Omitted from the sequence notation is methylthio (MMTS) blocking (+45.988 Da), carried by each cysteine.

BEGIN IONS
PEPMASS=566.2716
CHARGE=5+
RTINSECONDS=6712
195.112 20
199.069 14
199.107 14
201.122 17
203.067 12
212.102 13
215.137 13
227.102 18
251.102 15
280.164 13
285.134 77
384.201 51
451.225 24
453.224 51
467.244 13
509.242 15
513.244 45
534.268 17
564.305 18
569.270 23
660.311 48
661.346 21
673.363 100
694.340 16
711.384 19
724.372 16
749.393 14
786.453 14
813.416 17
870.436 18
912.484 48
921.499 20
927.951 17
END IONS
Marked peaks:
- 870.436: y14++
- 927.951: y15++ +D
- 694.340: y17+++ +PE
- 285.134: b2 +FH
- 384.201: b3 +V
- 513.244: b4 +E
- 660.311: b5 +F
Shortlist:
1. FHVEFSPEDYENEKRPEFGTTLR (confidence 90%)
Modified residues: none
Error: -1.2 ppm
Explained intensity: 32%
Cleavages seen: 7 of 22
Protein: Ergosterol biosynthesis protein 29 (ERG29, P40207)
Position in protein: 142-164
Stretches of unproven order: F1-H2, P7-E8, Y10-R23

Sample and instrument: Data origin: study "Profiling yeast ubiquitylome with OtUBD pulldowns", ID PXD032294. Species of origin: Saccharomyces cerevisiae. Conditions of this sample: material: whole cell lysate, affinity pulldown eluate; medium: YPD; time: mid-exponential phase. The digesting enzyme was trypsin. The measurements were made on Q Exactive.